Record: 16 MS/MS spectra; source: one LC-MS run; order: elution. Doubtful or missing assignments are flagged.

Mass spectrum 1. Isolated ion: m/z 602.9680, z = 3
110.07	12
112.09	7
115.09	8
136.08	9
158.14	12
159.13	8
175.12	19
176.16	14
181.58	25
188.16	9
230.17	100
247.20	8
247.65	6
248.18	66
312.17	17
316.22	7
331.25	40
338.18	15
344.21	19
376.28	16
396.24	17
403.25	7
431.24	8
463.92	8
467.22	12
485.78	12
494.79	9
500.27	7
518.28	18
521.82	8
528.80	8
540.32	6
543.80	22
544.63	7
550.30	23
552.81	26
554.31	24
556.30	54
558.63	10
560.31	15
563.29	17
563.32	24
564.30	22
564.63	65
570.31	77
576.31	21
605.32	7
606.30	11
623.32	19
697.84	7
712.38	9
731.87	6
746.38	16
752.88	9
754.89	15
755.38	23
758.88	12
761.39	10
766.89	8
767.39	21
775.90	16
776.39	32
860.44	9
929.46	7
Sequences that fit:
1. (+229.16)-NSS(+79.97)K(+229.16)NDERYR	95%
Assigned peaks: 112.09 Imm-R-17 | 136.08 Imm-Y | 175.12 y(1) | 230.17 tag ion | 247.65 y(3)(2+) | 312.17 y(4)(2+) | 316.22 a(1) | 338.18 y(2) | 344.21 b(1) | 403.25 a(2) | 431.24 b(2) | 500.27 b(3)-98 | 543.80 b(6)-98(2+) | 570.31 precursor-98(3+) | 605.32 y(4)-18 | 606.30 y(4)-17 | 623.32 y(4)

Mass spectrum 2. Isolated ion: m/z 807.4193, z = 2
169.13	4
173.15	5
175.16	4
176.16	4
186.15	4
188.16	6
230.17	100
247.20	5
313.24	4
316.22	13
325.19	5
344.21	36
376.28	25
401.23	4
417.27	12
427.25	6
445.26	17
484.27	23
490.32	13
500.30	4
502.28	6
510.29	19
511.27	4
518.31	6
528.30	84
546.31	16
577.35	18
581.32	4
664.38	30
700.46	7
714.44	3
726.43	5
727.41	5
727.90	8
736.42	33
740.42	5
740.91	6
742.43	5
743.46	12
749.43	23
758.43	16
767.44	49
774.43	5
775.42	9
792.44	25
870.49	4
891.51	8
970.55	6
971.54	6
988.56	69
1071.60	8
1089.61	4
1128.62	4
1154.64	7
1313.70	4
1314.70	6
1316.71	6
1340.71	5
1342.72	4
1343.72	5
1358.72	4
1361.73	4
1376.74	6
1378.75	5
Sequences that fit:
1. (+229.16)-NTT(+79.97)PVQSSNK(+229.16)	98%
Assigned peaks: 230.17 tag ion | 316.22 a(1) | 325.19 internal PVQ | 344.21 b(1) | 376.28 y(1) | 417.27 a(2) | 427.25 b(2)-18 | 445.26 b(2) | 490.32 y(2) | 528.30 b(3)-98 | 577.35 y(3) | 664.38 y(4) | 758.43 precursor-98(2+) | 774.43 y(5)-18 | 775.42 y(5)-17 | 792.44 y(5) | 891.51 y(6) | 970.55 y(7)-18 | 971.54 y(7)-17 | 988.56 y(7) | 1071.60 y(8)-98

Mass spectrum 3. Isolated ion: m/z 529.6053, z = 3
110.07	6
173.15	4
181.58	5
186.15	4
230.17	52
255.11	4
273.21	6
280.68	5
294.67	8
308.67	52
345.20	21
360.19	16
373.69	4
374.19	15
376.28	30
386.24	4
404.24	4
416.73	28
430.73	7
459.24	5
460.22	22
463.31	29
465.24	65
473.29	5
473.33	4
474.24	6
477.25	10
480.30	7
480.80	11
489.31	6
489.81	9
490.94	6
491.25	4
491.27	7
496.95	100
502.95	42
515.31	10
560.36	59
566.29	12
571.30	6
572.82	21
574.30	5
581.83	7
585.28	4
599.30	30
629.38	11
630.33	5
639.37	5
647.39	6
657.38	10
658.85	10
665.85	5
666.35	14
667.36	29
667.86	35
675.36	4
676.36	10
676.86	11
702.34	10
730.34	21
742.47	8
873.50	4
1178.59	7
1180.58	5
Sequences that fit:
1. (+229.16)-DDRMIS(+79.97)PSK(+229.16)	99%
Assigned peaks: 230.17 tag ion | 280.68 y(3)(2+) | 308.67 b(3)(2+) | 345.20 b(1) | 374.19 b(4)(2+) | 376.28 y(1) | 430.73 b(5)(2+) | 460.22 b(2) | 463.31 y(2) | 465.24 b(6)-98(2+) | 496.95 precursor-98(3+) | 515.31 y(7)-98(2+) | 560.36 y(3) | 572.82 y(8)-98(2+) | 599.30 b(3)-17 | 629.38 y(4)-98 | 730.34 b(4)-17 | 742.47 y(5)-98 | 873.50 y(6)-98

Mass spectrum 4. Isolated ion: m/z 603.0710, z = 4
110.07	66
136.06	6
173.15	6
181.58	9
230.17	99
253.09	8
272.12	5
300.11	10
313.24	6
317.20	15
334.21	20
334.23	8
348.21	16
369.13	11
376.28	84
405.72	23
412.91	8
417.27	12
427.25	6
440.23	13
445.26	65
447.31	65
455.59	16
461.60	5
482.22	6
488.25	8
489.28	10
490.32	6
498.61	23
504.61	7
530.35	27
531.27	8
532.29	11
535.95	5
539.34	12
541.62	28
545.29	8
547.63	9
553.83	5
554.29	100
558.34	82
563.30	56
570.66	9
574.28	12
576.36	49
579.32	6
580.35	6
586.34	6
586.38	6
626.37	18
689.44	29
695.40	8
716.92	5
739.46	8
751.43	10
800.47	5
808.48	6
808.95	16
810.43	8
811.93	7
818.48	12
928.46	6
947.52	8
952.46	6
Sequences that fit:
1. (+229.16)-SQLHDS(+79.97)K(+229.16)QEELEAK(+229.16)	99%
Assigned peaks: 110.07 Imm-H | 230.17 tag ion | 253.09 internal HD | 317.20 b(1) | 348.21 b(4)(2+) | 376.28 y(1) | 405.72 b(5)(2+) | 417.27 a(2) | 427.25 b(2)-18 | 440.23 b(6)-98(2+) | 445.26 b(2) | 447.31 y(2) | 488.25 b(8)(3+) | 530.35 a(3) | 531.27 b(9)(3+) | 558.34 b(3) | 574.28 b(10)(3+) | 576.36 y(3) | 689.44 y(4) | 695.40 b(4) | 716.92 y(8)(2+) | 751.43 y(9)-98(2+) | 800.47 y(5)-18 | 808.95 y(10)-98(2+) | 810.43 b(5) | 811.93 b(10)-98(2+) | 818.48 y(5) | 947.52 y(6)

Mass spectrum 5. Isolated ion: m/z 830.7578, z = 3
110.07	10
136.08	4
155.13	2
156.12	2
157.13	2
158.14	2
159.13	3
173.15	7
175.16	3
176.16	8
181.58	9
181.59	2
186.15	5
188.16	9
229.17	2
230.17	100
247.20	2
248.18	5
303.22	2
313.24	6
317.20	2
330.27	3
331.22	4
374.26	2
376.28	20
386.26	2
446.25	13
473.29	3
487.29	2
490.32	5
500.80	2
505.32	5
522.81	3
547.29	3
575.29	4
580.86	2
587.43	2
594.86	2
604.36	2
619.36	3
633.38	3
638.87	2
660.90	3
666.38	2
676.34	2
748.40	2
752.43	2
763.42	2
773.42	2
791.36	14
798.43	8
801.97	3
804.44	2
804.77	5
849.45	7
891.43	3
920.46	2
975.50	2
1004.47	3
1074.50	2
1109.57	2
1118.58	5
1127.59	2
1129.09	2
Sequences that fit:
1. (+229.16)-TDETDVNS(+79.97)LK(+229.16)SEQEK(+229.16)	70%
2. (+229.16)-TDETDVNSLK(+229.16)S(+79.97)EQEK(+229.16)	25%
These differ only in where the modification sits.
Assigned peaks (best match): 230.17 tag ion | 303.22 a(1) | 331.22 b(1) | 376.28 y(1) | 446.25 b(2) | 505.32 y(2) | 547.29 a(3) | 575.29 b(3) | 594.86 y(6)-18(2+) | 633.38 y(3) | 676.34 b(4) | 791.36 b(5) | 849.45 y(5) | 1004.47 b(7)

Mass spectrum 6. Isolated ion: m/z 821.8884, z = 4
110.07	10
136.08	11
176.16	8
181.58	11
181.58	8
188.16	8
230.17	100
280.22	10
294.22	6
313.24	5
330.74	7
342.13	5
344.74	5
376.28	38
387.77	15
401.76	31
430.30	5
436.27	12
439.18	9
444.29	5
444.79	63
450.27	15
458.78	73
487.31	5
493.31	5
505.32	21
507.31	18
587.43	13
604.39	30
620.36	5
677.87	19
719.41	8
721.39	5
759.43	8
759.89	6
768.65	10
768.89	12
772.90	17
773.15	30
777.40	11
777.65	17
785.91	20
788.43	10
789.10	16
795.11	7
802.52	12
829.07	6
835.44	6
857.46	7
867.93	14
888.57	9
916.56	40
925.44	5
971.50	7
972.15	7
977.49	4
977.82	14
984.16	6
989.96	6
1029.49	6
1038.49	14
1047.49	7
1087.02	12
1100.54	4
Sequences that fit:
1. (+229.16)-K(+229.16)TNNPPEDSEVYRENS(+79.97)S(+79.97)DVEK(+229.16)	65%
2. (+229.16)-K(+229.16)TNNPPEDSEVY(+79.97)RENSS(+79.97)DVEK(+229.16)	30%
3. (+229.16)-K(+229.16)TNNPPEDSEVY(+79.97)RENS(+79.97)SDVEK(+229.16)	5%
These differ only in where the modification sits.
Assigned peaks (best match): 136.08 Imm-Y | 230.17 tag ion | 294.22 b(1)(2+) | 342.13 internal PED | 344.74 b(2)(2+) | 376.28 y(1) | 401.76 b(3)(2+) | 439.18 internal PPED | 450.27 b(4)-17(2+) | 458.78 b(4)(2+) | 487.31 y(2)-18 | 505.32 y(2) | 507.31 b(5)(2+) | 587.43 b(1) | 604.39 y(3) | 620.36 b(7)(2+) | 677.87 b(8)(2+) | 719.41 y(4) | 721.39 b(9)(2+) | 777.40 b(10)-17(2+) | 785.91 b(10)(2+) | 788.43 y(5)-98 | 802.52 b(3) | 835.44 b(11)(2+) | 888.57 a(4) | 916.56 b(4)

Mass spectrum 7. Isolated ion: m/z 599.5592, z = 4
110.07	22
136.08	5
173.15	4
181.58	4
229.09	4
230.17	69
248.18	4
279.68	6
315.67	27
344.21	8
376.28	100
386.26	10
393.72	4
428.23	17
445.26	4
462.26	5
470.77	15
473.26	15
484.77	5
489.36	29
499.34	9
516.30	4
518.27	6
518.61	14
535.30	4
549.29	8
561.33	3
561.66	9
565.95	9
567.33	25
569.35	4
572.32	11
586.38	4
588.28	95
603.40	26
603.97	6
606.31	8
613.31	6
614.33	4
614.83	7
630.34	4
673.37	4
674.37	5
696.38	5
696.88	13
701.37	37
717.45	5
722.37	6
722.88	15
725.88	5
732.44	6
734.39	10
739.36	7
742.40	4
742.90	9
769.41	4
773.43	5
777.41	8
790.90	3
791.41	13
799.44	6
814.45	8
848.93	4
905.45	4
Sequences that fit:
1. (+229.16)-NEDIIQERFS(+79.97)HNNIK(+229.16)	99%
Assigned peaks: 110.07 Imm-H | 229.09 internal NN | 230.17 tag ion | 344.21 b(1) | 376.28 y(1) | 445.26 a(2) | 462.26 y(6)-98(2+) | 473.26 b(2) | 489.36 y(2) | 586.38 y(3)-17 | 588.28 b(3) | 603.40 y(3) | 614.33 b(8)(2+) | 673.37 a(4) | 701.37 b(4) | 717.45 y(4) | 722.37 b(10)-98(2+) | 742.40 y(10)-98(2+) | 790.90 b(11)-98(2+) | 814.45 b(5)

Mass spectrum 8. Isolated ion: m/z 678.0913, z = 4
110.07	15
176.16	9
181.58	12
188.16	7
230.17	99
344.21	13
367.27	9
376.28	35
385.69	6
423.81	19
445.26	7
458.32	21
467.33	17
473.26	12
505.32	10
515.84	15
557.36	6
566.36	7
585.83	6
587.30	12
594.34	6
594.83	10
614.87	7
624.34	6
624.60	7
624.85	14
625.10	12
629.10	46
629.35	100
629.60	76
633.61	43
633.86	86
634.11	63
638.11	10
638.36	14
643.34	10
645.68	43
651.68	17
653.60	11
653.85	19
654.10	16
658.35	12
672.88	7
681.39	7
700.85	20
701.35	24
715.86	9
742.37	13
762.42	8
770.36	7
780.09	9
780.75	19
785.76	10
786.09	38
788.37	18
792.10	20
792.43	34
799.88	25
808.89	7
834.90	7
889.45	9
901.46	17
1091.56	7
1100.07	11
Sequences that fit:
1. (+229.16)-NENNSLLRDDT(+79.97)DS(+79.97)LK(+229.16)K(+229.16)	98%
Assigned peaks: 230.17 tag ion | 344.21 b(1) | 367.27 y(2)(2+) | 376.28 y(1) | 423.81 y(3)(2+) | 445.26 a(2) | 458.32 y(4)-98(2+) | 473.26 b(2) | 515.84 y(5)-98(2+) | 585.83 b(8)(2+) | 587.30 b(3) | 643.34 b(9)(2+) | 653.60 precursor-98(4+) | 653.85 precursor-98(4+)+i | 654.10 precursor-98(4+)+2i | 700.85 b(10)(2+) | 701.35 b(10)(2+)+i | 742.37 b(11)-98(2+) | 770.36 y(8)(2+) | 788.37 b(5) | 799.88 b(12)-98(2+) | 901.46 b(6)

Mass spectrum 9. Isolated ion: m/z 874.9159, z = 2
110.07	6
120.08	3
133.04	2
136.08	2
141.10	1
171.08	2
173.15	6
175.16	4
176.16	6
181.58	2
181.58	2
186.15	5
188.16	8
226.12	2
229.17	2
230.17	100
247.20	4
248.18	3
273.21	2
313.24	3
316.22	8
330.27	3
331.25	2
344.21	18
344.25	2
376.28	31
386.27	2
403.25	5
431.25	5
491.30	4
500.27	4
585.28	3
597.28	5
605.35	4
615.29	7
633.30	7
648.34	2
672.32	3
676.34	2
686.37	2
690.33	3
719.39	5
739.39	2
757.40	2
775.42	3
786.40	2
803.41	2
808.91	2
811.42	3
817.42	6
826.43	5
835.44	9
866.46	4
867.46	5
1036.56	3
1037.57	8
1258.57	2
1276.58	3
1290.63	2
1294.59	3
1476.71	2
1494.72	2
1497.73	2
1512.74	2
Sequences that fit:
1. (+229.16)-NSS(+79.97)DGIFNNDK(+229.16)	98%
Assigned peaks: 120.08 Imm-F | 230.17 tag ion | 316.22 a(1) | 344.21 b(1) | 376.28 y(1) | 403.25 a(2) | 431.25 b(2) | 491.30 y(2) | 500.27 b(3)-98 | 605.35 y(3) | 615.29 b(4)-98 | 672.32 b(5)-98 | 719.39 y(4) | 866.46 y(5) | 1036.56 y(7)

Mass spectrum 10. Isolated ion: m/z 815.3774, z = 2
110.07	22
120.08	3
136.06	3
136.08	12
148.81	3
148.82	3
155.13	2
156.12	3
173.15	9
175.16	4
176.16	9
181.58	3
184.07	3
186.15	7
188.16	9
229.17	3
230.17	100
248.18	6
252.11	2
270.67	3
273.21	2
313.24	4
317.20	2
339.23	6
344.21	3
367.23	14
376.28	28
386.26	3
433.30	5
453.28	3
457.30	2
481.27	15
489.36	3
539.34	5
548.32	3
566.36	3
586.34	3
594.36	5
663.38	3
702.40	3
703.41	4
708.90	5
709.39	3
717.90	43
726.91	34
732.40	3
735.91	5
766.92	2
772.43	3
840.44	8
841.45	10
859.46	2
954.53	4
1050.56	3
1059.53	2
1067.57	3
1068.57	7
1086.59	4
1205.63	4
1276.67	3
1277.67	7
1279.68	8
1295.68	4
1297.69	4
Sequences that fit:
1. (+229.16)-HNIS(+79.97)S(+79.97)YYK(+229.16)	90%
2. (+229.16)-HNIS(+79.97)SY(+79.97)YK(+229.16)	5%
These differ only in where the modification sits.
Assigned peaks (best match): 110.07 Imm-H | 136.08 Imm-Y | 230.17 tag ion | 339.23 a(1) | 367.23 b(1) | 376.28 y(1) | 453.28 a(2) | 481.27 b(2) | 539.34 y(2) | 566.36 a(3) | 594.36 b(3) | 663.38 b(4)-98 | 702.40 y(3)

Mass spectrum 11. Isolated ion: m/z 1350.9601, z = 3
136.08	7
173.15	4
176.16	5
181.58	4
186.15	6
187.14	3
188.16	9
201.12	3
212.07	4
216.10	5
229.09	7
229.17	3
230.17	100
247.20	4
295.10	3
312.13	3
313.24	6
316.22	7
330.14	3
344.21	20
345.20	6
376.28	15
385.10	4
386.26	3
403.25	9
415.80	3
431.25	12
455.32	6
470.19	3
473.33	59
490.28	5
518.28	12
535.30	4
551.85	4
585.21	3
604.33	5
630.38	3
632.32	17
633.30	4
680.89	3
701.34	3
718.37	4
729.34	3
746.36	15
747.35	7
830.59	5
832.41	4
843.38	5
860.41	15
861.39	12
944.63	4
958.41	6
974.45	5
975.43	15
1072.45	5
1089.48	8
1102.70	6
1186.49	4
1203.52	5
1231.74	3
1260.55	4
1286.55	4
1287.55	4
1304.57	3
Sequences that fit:
1. (+229.16)-NSSNNNNNNTIVDIS(+79.97)DGDYTNDEEGTNK(+229.16)PK(+229.16)	35%
2. (+229.16)-NSSNNNNNNTIVDISDGDY(+79.97)TNDEEGTNK(+229.16)PK(+229.16)	25%
3. (+229.16)-NSSNNNNNNTIVDISDGDYT(+79.97)NDEEGTNK(+229.16)PK(+229.16)	20%
4. (+229.16)-NSSNNNNNNT(+79.97)IVDISDGDYTNDEEGTNK(+229.16)PK(+229.16)	10%
These differ only in where the modification sits.
Assigned peaks (best match): 136.08 Imm-Y | 216.10 internal NT | 229.09 internal NN | 230.17 tag ion | 312.13 internal NNT-18 | 316.22 a(1) | 330.14 internal NNT | 344.21 b(1) | 376.28 y(1) | 403.25 a(2) | 415.80 y(3)(2+) | 431.25 b(2) | 455.32 y(2)-18 | 473.33 y(2) | 490.28 a(3) | 518.28 b(3) | 551.85 y(6)(2+) | 604.33 a(4) | 630.38 internal GTNK(+229.16) | 632.32 b(4) | 680.89 y(8)(2+) | 718.37 a(5) | 729.34 b(5)-17 | 746.36 b(5) | 830.59 y(3) | 832.41 a(6) | 843.38 b(6)-17 | 860.41 b(6) | 944.63 y(4) | 974.45 b(7) | 1102.70 y(6) | 1231.74 y(7) | 1286.55 b(10)-17 | 1287.55 b(10)-17+i

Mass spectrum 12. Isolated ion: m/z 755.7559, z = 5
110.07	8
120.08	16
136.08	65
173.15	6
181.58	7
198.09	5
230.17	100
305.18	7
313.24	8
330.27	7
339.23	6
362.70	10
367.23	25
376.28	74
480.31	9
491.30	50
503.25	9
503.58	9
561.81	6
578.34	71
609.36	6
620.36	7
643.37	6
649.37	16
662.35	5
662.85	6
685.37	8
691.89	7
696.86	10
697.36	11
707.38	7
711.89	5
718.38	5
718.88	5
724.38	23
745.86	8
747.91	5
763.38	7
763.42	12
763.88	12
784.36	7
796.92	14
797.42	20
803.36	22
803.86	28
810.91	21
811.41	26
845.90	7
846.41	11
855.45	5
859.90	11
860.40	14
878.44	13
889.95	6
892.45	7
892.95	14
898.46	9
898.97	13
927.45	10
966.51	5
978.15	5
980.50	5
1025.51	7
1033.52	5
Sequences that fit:
1. (+229.16)-HLEDLERSNS(+79.97)DIYSES(+79.97)QK(+229.16)FDNASDK(+229.16)	50%
2. (+229.16)-HLEDLERSNS(+79.97)DIYS(+79.97)ESQK(+229.16)FDNASDK(+229.16)	40%
3. (+229.16)-HLEDLERS(+79.97)NSDIYSES(+79.97)QK(+229.16)FDNASDK(+229.16)	5%
These differ only in where the modification sits.
Assigned peaks (best match): 110.07 Imm-H | 120.08 Imm-F | 136.08 Imm-Y | 230.17 tag ion | 305.18 b(3)(2+) | 339.23 a(1) | 362.70 b(4)(2+) | 367.23 b(1) | 376.28 y(1) | 480.31 b(2) | 491.30 y(2) | 561.81 b(7)(2+) | 578.34 y(3) | 609.36 b(3) | 620.36 internal K(+229.16)FD | 649.37 y(4) | 662.35 b(9)(2+) | 662.85 b(9)(2+)+i | 691.89 y(8)(2+) | 696.86 b(10)-98(2+) | 697.36 b(10)-98(2+)+i | 724.38 b(4) | 763.42 y(5) | 803.36 b(11)(2+) | 803.86 b(11)(2+)+i | 810.91 b(12)-98(2+) | 811.41 b(12)-98(2+)+i | 859.90 b(12)(2+) | 860.40 b(12)(2+)+i | 878.44 y(6) | 892.45 b(13)-98(2+) | 892.95 b(13)-98(2+)+i | 898.46 y(12)-98(2+) | 898.97 y(12)-98(2+)+i | 966.51 b(6) | 1025.51 y(7)

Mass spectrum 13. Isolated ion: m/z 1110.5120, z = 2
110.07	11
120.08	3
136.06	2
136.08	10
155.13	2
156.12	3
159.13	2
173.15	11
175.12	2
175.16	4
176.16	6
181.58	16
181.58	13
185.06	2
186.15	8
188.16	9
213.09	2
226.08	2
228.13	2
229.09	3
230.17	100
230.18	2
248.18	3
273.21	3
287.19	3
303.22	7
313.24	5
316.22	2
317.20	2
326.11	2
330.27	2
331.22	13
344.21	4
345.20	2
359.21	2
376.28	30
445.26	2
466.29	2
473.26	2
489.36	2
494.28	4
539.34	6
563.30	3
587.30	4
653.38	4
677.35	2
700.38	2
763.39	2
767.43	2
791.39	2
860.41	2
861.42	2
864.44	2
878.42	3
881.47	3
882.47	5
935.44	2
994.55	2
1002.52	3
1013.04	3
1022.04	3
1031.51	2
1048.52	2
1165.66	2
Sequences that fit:
1. (+229.16)-TYS(+79.97)NNS(+79.97)GLINNNYK(+229.16)	99%
Assigned peaks: 136.08 Imm-Y | 230.17 tag ion | 303.22 a(1) | 331.22 b(1) | 376.28 y(1) | 466.29 a(2) | 494.28 b(2) | 539.34 y(2) | 563.30 b(3)-98 | 653.38 y(3) | 677.35 b(4)-98 | 767.43 y(4) | 791.39 b(5)-98 | 864.44 y(5)-17 | 881.47 y(5) | 994.55 y(6)

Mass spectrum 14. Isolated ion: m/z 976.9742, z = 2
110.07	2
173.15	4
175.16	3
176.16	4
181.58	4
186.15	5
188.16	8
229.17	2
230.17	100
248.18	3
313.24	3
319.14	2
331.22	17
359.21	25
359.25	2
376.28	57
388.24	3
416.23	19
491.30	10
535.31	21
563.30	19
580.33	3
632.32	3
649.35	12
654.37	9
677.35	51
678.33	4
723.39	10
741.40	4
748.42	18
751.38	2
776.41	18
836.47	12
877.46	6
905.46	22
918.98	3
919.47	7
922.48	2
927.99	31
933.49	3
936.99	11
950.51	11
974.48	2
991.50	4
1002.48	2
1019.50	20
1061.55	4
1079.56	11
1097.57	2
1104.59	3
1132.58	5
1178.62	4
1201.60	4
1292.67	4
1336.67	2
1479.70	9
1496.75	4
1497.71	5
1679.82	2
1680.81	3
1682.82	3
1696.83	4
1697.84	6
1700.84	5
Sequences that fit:
1. (+229.16)-EGFNVENLS(+79.97)YDK(+229.16)	99%
Assigned peaks: 230.17 tag ion | 319.14 internal GFN | 331.22 a(1) | 359.21 b(1) | 359.25 y(1)-17 | 376.28 y(1) | 388.24 a(2) | 416.23 b(2) | 491.30 y(2) | 535.31 a(3) | 563.30 b(3) | 649.35 a(4) | 654.37 y(3) | 677.35 b(4) | 723.39 y(4)-98 | 748.42 a(5) | 776.41 b(5) | 836.47 y(5)-98 | 877.46 a(6) | 905.46 b(6) | 927.99 precursor-98(2+) | 950.51 y(6)-98 | 991.50 a(7) | 1002.48 b(7)-17 | 1019.50 b(7) | 1079.56 y(7)-98 | 1104.59 a(8) | 1132.58 b(8) | 1178.62 y(8)-98 | 1201.60 b(9)-98 | 1292.67 y(9)-98 | 1479.70 b(11)-98 | 1496.75 y(11)-98

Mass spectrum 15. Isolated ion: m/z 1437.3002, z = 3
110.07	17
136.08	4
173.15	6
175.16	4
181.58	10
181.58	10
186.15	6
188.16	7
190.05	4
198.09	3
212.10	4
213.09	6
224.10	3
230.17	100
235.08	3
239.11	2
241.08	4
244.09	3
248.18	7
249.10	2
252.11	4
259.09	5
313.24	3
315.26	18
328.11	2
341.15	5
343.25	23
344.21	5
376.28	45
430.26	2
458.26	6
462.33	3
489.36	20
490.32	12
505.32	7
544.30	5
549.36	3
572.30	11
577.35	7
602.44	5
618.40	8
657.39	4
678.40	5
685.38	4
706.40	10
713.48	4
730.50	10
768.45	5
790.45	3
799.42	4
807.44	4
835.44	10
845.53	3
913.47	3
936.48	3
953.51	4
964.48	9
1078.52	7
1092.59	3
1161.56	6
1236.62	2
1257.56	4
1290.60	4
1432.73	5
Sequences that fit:
1. (+229.16)-IFSEEENT(+79.97)EVESAENNHTNS(+79.97)LNPNESC(+57.02)DQIIK(+229.16)	30%
2. (+229.16)-IFSEEENT(+79.97)EVES(+79.97)AENNHTNSLNPNESC(+57.02)DQIIK(+229.16)	25%
3. (+229.16)-IFSEEENT(+79.97)EVESAENNHT(+79.97)NSLNPNESC(+57.02)DQIIK(+229.16)	15%
4. (+229.16)-IFSEEENTEVES(+79.97)AENNHTNS(+79.97)LNPNESC(+57.02)DQIIK(+229.16)	10%
5. other	20%
These differ only in where the modification sits.
Assigned peaks (best match): 110.07 Imm-H | 212.10 internal NP | 230.17 tag ion | 239.11 internal HT | 241.08 internal EE-18 | 244.09 internal EN | 252.11 internal NH | 259.09 internal EE | 315.26 a(1) | 341.15 internal PNE | 343.25 b(1) | 376.28 y(1) | 462.33 a(2) | 489.36 y(2) | 490.32 b(2) | 549.36 a(3) | 577.35 b(3) | 602.44 y(3) | 678.40 a(4) | 706.40 b(4) | 713.48 y(4)-17 | 730.50 y(4) | 807.44 a(5) | 835.44 b(5) | 845.53 y(5) | 936.48 a(6) | 964.48 b(6) | 1078.52 b(7) | 1092.59 y(7) | 1161.56 b(8)-98 | 1290.60 b(9)-98 | 1432.73 y(10)

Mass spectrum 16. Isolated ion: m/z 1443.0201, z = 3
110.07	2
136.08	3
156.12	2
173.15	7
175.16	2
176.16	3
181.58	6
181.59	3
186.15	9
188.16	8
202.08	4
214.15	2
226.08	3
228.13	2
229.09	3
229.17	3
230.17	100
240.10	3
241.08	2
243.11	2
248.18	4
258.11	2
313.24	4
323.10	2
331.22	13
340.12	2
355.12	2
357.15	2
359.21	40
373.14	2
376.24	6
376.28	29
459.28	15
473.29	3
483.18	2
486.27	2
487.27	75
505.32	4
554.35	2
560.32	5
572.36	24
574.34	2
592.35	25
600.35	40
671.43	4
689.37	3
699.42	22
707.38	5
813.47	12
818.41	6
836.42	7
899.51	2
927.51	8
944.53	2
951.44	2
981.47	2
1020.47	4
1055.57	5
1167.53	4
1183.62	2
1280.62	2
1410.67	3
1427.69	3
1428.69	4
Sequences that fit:
1. (+229.16)-EQIVNNQQEDINSNLYEESK(+229.16)DIFS(+79.97)DEDSEK(+229.16)	98%
Assigned peaks: 136.08 Imm-Y | 202.08 internal NS | 228.13 internal IN | 229.09 internal NN | 230.17 tag ion | 240.10 internal QE-18 | 243.11 internal NQ | 258.11 internal QE | 331.22 a(1) | 355.12 internal QED-18 | 357.15 internal NNQ | 359.21 b(1) | 373.14 internal QED | 376.28 y(1) | 459.28 a(2) | 473.29 internal K(+229.16)D | 487.27 b(2) | 505.32 y(2) | 560.32 internal SK(+229.16)D | 572.36 a(3) | 574.34 y(3)-18 | 592.35 y(3) | 600.35 b(3) | 671.43 a(4) | 689.37 y(4)-18 | 699.42 b(4) | 707.38 y(4) | 813.47 b(5) | 818.41 y(5)-18 | 836.42 y(5) | 899.51 a(6) | 927.51 b(6) | 951.44 y(6) | 1020.47 y(7)-98 | 1055.57 b(7) | 1167.53 y(8)-98 | 1183.62 b(8) | 1280.62 y(9)-98 | 1410.67 b(10)-17 | 1427.69 b(10) | 1428.69 b(10)+i

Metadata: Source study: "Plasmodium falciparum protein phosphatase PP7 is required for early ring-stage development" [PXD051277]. The specimen is from Plasmodium falciparum 3D7. Recorded for this sample: strain: 3D7 DiCre PP7-HA:loxP; material: schizonts (saponin-lysed parasite pellet); medium: RPMI 1640 with Albumax II in human erythrocytes; extract: SMOAC phosphopeptide enrichment, basic reversed-phase fractionation; tmt channels: vehicle (DMSO) vs rapamycin-induced PP7 disruption, 5 each; fraction: fraction 4. The protein sample was treated with trypsin for digestion. Acquisition details: instrument Orbitrap Eclipse, fragmentation HCD.